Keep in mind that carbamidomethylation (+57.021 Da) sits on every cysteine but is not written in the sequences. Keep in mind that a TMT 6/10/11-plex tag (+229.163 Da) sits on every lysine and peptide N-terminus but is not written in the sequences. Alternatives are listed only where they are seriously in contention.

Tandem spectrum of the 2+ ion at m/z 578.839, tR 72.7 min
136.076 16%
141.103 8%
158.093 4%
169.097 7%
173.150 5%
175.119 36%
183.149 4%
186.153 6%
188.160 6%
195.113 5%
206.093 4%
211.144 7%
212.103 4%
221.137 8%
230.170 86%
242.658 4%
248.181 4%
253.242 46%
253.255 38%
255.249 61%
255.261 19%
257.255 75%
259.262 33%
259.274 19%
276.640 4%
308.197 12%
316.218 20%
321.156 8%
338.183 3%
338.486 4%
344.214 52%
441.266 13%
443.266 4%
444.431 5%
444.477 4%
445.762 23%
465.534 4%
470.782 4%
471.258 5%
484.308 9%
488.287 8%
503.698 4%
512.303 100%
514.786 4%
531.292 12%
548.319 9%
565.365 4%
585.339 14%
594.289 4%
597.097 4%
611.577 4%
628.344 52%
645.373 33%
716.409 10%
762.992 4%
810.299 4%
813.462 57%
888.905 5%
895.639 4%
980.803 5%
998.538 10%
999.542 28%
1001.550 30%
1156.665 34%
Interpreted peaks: [(136.076, "imm(Y)"), (158.093, "y1-NH3"), (175.119, "y1"), (230.170, "tag ion"), (308.197, "int. PPL"), (316.218, "a1"), (321.156, "y2-NH3"), (338.183, "y2"), (344.214, "b1"), (441.266, "b2"), (471.258, "int. PPLY"), (484.308, "a3"), (512.303, "b3"), (531.292, "y4-NH3"), (548.319, "y4"), (628.344, "y5-NH3"), (645.373, "y5"), (716.409, "y6"), (813.462, "y7"), (1156.665, "parent")]
Peptide matches:
* NPAPPLYR (near certain)
Modified residues: only the fixed ones
Formula: C51[13C]4H86N13[15N]O13
Calculated mass: 1155.6603 Da
Explained intensity: 51%
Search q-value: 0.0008
Residues whose order the peaks leave open: P5-L6

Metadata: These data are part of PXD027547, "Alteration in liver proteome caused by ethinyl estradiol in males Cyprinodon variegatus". The sample was obtained from Cyprinodon variegatus. Experimental condition: run type: fraction series; material: liver; sex: male; TMT mix: 5 ethinyl estradiol 100 ng/L pools and 5 solvent control (DMSO) pools; time: 7 days exposure. Proteins were digested with trypsin. The mass spectrometer used for acquisition was LTQ Orbitrap Elite.